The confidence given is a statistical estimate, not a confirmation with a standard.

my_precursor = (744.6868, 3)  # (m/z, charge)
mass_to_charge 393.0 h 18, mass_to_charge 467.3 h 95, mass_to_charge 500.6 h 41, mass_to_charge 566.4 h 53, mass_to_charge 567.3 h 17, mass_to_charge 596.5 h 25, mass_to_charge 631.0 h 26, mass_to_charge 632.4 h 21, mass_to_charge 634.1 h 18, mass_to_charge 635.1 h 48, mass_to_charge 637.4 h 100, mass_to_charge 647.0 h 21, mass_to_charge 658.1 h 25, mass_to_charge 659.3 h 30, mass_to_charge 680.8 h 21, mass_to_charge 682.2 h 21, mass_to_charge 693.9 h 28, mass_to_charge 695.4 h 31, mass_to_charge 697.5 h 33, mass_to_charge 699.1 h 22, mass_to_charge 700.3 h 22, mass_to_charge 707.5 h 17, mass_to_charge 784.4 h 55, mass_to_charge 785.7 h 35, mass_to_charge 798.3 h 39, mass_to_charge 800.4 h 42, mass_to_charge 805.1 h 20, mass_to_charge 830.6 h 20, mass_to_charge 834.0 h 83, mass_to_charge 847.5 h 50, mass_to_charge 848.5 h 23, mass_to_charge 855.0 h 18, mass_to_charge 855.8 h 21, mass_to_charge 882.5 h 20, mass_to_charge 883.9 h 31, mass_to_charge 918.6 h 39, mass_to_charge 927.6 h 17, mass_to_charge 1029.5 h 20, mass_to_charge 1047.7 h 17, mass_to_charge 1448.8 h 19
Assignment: N[Deamidated]GEGYILVADTGADAFAVYER
Match probability: 80%
Observed mass: 2231.039 Da
Interpreted peaks: 393.0 = y(6)++, 467.3 = y(3), 566.4 = y(4), 567.3 = y(4) isotope, 596.5 = b(12)++, 635.1 = b(6), 637.4 = y(5), 658.1 = y(12)++, 784.4 = y(6), 798.3 = b(16)++, 834.0 = b(17)++, 847.5 = b(8), 848.5 = b(8) isotope, 855.8 = y(16)++ or y(7), 883.9 = b(18)++, 918.6 = b(9), 1029.5 = b(20)++, 1448.8 = b(15)

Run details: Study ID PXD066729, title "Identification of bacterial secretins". Conditions of this sample: organism: Microcoleus autumnalis (Phormidium autumnale); material: cell envelope. Cleaved with trypsin. Acquisition: CID on LTQ Orbitrap Elite. Fragment m/z values are accurate only to about 0.5.